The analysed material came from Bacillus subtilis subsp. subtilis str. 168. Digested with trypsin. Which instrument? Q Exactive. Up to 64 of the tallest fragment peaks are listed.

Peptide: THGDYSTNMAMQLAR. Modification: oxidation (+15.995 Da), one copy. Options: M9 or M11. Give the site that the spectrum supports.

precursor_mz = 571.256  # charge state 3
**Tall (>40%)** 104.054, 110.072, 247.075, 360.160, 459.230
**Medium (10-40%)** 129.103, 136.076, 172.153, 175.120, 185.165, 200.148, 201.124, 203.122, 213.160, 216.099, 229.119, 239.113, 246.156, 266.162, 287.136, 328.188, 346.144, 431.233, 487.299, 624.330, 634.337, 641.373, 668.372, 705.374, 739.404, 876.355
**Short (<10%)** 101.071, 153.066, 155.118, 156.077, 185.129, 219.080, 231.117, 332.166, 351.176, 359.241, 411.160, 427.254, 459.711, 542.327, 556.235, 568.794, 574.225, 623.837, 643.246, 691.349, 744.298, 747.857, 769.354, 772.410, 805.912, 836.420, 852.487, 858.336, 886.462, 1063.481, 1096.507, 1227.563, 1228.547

The location is M11: THGDYSTNMAM[Oxidation]QLAR. The modification must be on M11, not on M9, to fit y5 at 634.337 and y6 at 705.374.

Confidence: 0.99
Assigned peaks: 101.071 = Imm-Q; 104.054 = Imm-M; 110.072 = Imm-H; 136.076 = Imm-Y; 175.120 = y1; 239.113 = b2; 246.156 = y2; 359.241 = y3; 411.160 = b4; 487.299 = y4; 574.225 = b5; 634.337 = y5; 641.373 = y6-64; 643.246 = b6-18; 705.374 = y6; 744.298 = b7-18; 836.420 = y7; 858.336 = b8-18; 876.355 = b8; 886.462 = y8-64